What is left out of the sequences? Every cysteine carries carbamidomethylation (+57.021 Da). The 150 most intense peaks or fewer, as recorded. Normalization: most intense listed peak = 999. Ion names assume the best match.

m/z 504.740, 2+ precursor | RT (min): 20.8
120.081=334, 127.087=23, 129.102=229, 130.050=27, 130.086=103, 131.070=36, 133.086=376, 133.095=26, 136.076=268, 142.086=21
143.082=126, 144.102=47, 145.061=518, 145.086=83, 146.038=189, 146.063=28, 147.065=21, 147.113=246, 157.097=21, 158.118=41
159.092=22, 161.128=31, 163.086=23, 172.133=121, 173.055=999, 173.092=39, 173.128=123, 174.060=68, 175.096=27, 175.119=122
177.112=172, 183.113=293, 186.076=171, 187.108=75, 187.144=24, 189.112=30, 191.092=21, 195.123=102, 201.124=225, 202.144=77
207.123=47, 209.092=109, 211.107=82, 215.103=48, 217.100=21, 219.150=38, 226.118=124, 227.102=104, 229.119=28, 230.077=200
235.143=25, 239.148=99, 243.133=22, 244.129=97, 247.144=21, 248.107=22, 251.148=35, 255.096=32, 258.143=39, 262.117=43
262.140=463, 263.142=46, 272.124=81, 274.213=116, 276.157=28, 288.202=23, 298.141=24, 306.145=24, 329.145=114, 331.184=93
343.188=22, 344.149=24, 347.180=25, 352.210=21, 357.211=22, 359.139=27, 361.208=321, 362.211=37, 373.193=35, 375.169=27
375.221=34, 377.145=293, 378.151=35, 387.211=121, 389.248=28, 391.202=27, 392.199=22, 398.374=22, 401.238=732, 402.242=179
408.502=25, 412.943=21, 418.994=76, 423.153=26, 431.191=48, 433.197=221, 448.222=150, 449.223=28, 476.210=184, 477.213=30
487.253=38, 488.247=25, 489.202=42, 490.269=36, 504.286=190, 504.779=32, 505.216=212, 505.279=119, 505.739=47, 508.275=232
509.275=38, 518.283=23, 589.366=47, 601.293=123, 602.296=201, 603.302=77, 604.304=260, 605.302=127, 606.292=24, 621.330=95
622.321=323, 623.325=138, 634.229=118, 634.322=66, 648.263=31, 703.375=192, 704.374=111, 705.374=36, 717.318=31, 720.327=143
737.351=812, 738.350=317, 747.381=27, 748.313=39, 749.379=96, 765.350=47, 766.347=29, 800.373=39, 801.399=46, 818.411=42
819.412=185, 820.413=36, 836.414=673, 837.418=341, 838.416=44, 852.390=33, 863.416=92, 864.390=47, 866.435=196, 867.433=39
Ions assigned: Imm-F at 120.081 | y1-H2O at 129.102 | y1-NH3 at 130.086 | a1 at 145.061 | a1 M+1 at 146.063 | y1 at 147.113 | b1 at 173.055 | b1 M+1 at 174.060 | VD-CO internal at 187.108 | VD internal at 215.103 | FV-CO internal at 219.150 | DN internal at 230.077 | a2 at 244.129 | FV internal at 247.144 | NF internal at 262.117 | y2 at 262.140 | y2 M+1 at 263.142 | b2 at 272.124 | VDN internal at 329.145 | y3 at 361.208 | y3 M+1 at 362.211 | DNF internal at 377.145 | DNF internal M+1 at 378.151 | y4-H2O at 490.269 | y4 at 508.275 | y4 M+1 at 509.275 | y5-H2O at 604.304 | y5-H2O M+1 at 605.302 | y5 at 622.321 | y5 M+1 at 623.325 | b5 at 648.263 | y6 at 737.351 | y6 M+1 at 738.350 | y7-H2O at 818.411 | y7 at 836.414 | y7 M+1 at 837.418 | y7 M+2 at 838.416
Top candidate: [+43.0058]-EVDNFVDK
Match probability: 0.90
Molecular formula: C43H65N11O17
Share of listed intensity explained: 46%
Protein: Coatomer subunit delta (ARCN1, P48444)
Position in protein: 234-241
Protein's organism: Homo sapiens
Order not fixed by the main ion series: none

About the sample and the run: Sample origin: Homo sapiens. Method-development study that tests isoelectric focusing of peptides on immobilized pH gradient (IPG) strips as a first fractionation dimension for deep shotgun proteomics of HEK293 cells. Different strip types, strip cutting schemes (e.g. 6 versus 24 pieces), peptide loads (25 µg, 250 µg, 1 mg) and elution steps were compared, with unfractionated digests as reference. Digest: trypsin. Method used for fragmentation: HCD.